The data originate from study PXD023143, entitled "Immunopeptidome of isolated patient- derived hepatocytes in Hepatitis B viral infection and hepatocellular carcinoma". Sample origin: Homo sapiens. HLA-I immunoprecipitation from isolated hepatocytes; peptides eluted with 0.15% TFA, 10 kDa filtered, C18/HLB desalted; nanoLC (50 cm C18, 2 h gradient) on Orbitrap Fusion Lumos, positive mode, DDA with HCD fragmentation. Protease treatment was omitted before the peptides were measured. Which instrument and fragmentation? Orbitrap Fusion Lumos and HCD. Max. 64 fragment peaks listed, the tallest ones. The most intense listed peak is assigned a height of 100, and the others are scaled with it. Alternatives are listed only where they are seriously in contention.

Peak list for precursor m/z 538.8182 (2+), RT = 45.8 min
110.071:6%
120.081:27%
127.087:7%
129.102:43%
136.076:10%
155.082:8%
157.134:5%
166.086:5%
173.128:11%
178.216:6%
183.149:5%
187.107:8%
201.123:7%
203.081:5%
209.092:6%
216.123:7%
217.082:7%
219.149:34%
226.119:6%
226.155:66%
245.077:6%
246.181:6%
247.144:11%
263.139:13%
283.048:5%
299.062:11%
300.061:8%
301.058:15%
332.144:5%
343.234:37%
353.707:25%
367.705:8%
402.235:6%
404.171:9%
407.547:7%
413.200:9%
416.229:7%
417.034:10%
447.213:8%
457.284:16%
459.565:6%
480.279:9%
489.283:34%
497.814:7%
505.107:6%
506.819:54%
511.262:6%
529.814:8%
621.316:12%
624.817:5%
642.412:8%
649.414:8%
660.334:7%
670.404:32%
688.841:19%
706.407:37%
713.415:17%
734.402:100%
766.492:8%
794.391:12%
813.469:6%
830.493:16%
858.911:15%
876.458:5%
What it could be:
* FVARM[Oxidation]IPKV, secure, 98%
PTMs: oxidation on M5; Elemental formula: C50H85N13O11S; Calculated mass: 1075.6212 Da; Explained intensity: 44%; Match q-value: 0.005; Observed mass: 1075.622 Da
Assigned peaks: 120.081 = Imm-F | 219.149 = a2 | 246.181 = y2 | 247.144 = b2 | 343.234 = y3 | 367.705 = b6++ | 416.229 = b7++ | 480.279 = b8++ | 506.819 = parent-CH4SO++ | 529.814 = parent-H2O++ | 621.316 = b5 | 670.404 = b6-CH4SO | 706.407 = a6 | 734.402 = b6 | 766.492 = y7-CH4SO | 813.469 = y7-NH3 | 830.493 = y7